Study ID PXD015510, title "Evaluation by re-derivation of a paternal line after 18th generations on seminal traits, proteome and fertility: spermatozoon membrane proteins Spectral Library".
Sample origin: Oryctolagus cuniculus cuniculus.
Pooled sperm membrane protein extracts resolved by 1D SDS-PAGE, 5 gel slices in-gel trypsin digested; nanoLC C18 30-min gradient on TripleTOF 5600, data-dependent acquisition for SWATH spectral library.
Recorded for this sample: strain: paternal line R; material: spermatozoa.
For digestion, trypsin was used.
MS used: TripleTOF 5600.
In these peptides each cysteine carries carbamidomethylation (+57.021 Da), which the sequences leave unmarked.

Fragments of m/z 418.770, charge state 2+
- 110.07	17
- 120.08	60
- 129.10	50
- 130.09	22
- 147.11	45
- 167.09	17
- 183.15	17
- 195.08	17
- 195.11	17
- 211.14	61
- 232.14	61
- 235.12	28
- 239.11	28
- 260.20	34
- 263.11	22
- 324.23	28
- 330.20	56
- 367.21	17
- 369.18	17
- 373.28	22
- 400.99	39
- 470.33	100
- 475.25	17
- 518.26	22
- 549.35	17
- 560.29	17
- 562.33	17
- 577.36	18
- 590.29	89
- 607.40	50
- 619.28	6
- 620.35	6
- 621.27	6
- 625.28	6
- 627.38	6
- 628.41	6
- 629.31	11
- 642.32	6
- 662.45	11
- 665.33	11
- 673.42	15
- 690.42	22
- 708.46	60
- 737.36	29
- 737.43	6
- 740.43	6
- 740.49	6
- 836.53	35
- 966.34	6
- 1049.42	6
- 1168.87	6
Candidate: KTHPLLK
Estimated confidence: 99%
Chemical formula: C39H69N11O9; Share of listed intensity explained: 28%; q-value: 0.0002; Observed mass: 835.525 Da; Residues whose order the peaks leave open: K1-T2
Peak labels:
- 110.07	17 <imm. H>
- 120.08	60 <?>
- 129.10	50 <?>
- 130.09	22 <y1-NH3>
- 147.11	45 <y1>
- 167.09	17 <?>
- 183.15	17 <?>
- 195.08	17 <?>
- 195.11	17 <?>
- 211.14	61 <?>
- 232.14	61 <?>
- 235.12	28 <?>
- 239.11	28 <?>
- 260.20	34 <y2>
- 263.11	22 <?>
- 324.23	28 <PLL internal>
- 330.20	56 <?>
- 367.21	17 <b3>
- 369.18	17 <?>
- 373.28	22 <y3>
- 400.99	39 <?>
- 470.33	100 <y4>
- 475.25	17 <?>
- 518.26	22 <?>
- 549.35	17 <?>
- 560.29	17 <?>
- 562.33	17 <?>
- 577.36	18 <?>
- 590.29	89 <?>
- 607.40	50 <y5>
- 619.28	6 <?>
- 620.35	6 <?>
- 621.27	6 <?>
- 625.28	6 <?>
- 627.38	6 <?>
- 628.41	6 <?>
- 629.31	11 <?>
- 642.32	6 <?>
- 662.45	11 <?>
- 665.33	11 <?>
- 673.42	15 <?>
- 690.42	22 <b6>
- 708.46	60 <?>
- 737.36	29 <?>
- 737.43	6 <?>
- 740.43	6 <?>
- 740.49	6 <?>
- 836.53	35 <?>
- 966.34	6 <?>
- 1049.42	6 <?>
- 1168.87	6 <?>